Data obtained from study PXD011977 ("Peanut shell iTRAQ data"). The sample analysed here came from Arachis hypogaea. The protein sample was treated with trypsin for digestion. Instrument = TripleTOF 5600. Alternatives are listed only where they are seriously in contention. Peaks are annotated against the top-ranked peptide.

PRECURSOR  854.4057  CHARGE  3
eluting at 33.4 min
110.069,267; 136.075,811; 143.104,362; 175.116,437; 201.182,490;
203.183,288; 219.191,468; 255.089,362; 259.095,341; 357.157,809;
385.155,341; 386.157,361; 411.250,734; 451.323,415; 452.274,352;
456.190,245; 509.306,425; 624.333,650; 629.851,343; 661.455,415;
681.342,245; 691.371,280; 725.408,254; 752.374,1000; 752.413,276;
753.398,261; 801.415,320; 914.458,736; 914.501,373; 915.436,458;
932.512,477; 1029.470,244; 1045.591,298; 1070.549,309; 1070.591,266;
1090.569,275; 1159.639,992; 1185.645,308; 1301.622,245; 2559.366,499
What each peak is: {"175.12": "y1 +R", "411.25": "y3 +HV", "801.42": "y6 +QFD", "914.50": "y7 +L", "1070.59": "y9 +GV", "452.27": "b1 +(+304.21)-F", "509.31": "b2 +G", "624.33": "b3 +N(+0.98)", "681.34": "b4 +G", "752.37": "b5 +A", "915.44": "b6 +Y", "110.07": "H immonium", "136.08": "Y immonium"}
Leading candidate: (+304.21)-FGN(+0.98)GAYNTMDN(+0.98)GVLQFDHVR
Match confidence: 0.75
Close rivals: (+304.21)-FGN(+0.98)GAYNTMDNGVLQFDHVR via the M+1 peak, 0.10; (+304.21)-FGN(+0.98)GAYN(+0.98)TMDNGVLQFDHVR, 0.10